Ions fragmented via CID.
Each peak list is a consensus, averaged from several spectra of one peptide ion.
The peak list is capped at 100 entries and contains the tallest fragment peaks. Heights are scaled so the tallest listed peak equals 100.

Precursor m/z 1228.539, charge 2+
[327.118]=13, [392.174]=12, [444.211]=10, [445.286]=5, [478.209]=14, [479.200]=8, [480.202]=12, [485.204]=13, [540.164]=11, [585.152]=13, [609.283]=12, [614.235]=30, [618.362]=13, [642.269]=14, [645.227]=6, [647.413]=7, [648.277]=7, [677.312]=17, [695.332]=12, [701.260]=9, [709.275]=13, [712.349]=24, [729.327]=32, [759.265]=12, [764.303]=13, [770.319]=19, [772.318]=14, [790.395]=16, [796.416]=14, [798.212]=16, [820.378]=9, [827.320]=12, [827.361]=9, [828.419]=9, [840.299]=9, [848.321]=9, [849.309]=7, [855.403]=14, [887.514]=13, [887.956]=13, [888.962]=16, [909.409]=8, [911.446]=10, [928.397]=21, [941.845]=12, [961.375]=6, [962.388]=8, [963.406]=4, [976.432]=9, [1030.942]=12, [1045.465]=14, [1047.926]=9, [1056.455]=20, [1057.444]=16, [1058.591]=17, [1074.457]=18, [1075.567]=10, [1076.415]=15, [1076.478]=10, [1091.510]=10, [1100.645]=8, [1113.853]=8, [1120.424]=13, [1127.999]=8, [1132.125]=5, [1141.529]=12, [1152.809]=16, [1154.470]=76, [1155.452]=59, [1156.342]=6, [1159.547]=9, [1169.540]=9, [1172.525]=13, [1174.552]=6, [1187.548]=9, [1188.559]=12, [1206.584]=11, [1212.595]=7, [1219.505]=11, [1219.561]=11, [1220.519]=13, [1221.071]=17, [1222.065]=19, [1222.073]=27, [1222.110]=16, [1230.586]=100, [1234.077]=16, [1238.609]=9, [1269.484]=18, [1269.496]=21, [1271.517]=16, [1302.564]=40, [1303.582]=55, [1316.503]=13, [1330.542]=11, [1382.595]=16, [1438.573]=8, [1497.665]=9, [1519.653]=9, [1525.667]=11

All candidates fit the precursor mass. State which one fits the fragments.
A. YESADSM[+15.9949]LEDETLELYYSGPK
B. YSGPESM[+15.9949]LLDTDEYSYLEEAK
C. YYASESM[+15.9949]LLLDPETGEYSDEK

YYASESM[+15.9949]LLLDPETGEYSDEK, option C. How many b and y ions does each candidate match? 0 for A, 0 for B and 16 for C.

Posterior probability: 99%
Explained peaks: y10 at 1154.470 | b11 iso1 at 1303.582 | b11 at 1302.564 | b5 at 614.235 | y8 at 928.397 | y11 at 1269.496 | b9-H2O at 1056.455 | y6 at 770.319 | b9 at 1074.457 | y9 at 1057.444 | y12 at 1382.595 | y4 at 478.209 | b2 at 327.118 | b4 at 485.204 | b10 iso1 at 1188.559 | precursor-H2O++ at 1219.561 | b10 at 1187.548 | b7 at 848.321 | y7 at 827.361 | b10-H2O at 1169.540 | b6 at 701.260 | a10 at 1159.547 | b8 at 961.375